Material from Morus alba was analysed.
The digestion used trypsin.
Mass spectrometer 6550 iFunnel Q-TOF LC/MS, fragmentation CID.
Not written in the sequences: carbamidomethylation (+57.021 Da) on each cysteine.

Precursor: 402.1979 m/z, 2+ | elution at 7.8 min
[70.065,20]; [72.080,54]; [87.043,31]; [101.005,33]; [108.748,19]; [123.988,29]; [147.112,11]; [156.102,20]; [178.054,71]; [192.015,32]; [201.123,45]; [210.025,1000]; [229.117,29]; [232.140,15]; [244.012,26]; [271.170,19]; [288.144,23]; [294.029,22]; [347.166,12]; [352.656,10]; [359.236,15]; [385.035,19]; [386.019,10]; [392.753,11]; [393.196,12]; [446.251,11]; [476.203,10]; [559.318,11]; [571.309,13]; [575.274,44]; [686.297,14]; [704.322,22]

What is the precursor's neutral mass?
802.381 Da, which is the difference m/z − 1.00728 multiplied by 2.

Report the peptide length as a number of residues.
Peptide length = 7 residues.

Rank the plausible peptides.
VEVEDGR
Estimated confidence: 99%

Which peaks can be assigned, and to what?
72.080 [imm V]; 201.123 [a(2)]; 229.117 [b(2)]; 232.140 [y(2)]; 288.144 [y(5) 2+]; 347.166 [y(3)]; 393.196 [parent-H2O 2+]; 476.203 [y(4)]; 575.274 [y(5)]; 704.322 [y(6)]

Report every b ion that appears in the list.
b2.

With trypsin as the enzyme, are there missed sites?
No missed cleavages.